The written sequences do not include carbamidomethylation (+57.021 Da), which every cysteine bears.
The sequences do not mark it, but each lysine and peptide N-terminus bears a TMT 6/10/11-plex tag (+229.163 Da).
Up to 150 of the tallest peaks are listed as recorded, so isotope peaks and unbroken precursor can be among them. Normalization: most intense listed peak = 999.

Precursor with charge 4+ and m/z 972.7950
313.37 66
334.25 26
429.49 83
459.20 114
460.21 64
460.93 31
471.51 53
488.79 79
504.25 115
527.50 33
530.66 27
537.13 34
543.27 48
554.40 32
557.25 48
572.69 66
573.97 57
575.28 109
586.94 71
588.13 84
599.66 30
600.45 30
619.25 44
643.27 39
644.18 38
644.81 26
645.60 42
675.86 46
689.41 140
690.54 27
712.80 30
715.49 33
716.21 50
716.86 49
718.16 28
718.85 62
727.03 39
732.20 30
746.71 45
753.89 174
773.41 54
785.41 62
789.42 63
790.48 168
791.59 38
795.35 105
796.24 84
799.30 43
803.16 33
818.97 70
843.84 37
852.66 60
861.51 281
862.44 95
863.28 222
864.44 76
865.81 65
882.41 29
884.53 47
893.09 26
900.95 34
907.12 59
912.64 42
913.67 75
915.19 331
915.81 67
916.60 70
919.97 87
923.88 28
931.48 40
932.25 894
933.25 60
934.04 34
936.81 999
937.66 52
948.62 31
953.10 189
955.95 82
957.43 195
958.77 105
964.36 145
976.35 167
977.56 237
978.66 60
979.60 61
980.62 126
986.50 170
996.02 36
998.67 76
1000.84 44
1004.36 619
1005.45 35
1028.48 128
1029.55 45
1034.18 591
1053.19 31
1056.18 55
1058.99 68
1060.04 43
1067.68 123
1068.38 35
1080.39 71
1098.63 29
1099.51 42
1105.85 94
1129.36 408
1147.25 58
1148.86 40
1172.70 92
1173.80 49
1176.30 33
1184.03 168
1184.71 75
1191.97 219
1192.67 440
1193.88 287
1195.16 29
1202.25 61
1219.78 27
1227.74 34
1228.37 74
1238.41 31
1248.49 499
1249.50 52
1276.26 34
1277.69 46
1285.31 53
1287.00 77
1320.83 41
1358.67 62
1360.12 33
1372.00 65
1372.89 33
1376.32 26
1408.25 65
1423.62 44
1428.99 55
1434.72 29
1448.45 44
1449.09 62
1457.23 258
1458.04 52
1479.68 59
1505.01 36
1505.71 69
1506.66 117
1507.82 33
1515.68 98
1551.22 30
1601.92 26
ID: M[Oxidation]IEIMLPVFDAPQNLVEQAKLTAATNAKQ, probability 0.70 or MIEIM[Oxidation]LPVFDAPQNLVEQAKLTAATNAKQ, probability 0.25
Too few site-determining ions to place the modification firmly.
Species: Saccharomyces cerevisiae
Precursor neutral mass: 3887.151 Da
Fragment matches under the best match:
y2 504.25
y3 575.28
b3 619.25
y4 689.41
y4 13C 690.54
y5 790.48
y5 13C 791.59
y18³⁺ 795.35
y6 861.51
y6 13C 862.44
b5 863.28
b5 13C 864.44
y7 932.25
y7 13C 933.25
b6 976.35
b8 1172.70
b8 13C 1173.80
y18²⁺ 1192.67
b28³⁺ 1248.49
b10 1434.72
y23²⁺ 1457.23
b11 1505.71

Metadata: The sample was sourced from Saccharomyces cerevisiae. The sample: run type: fraction series; method: TMT 2-plex, multinotch SPS-MS3, Orbitrap Fusion; fraction: super-fraction 7. The fragment scans are low resolution (about ±0.5 m/z).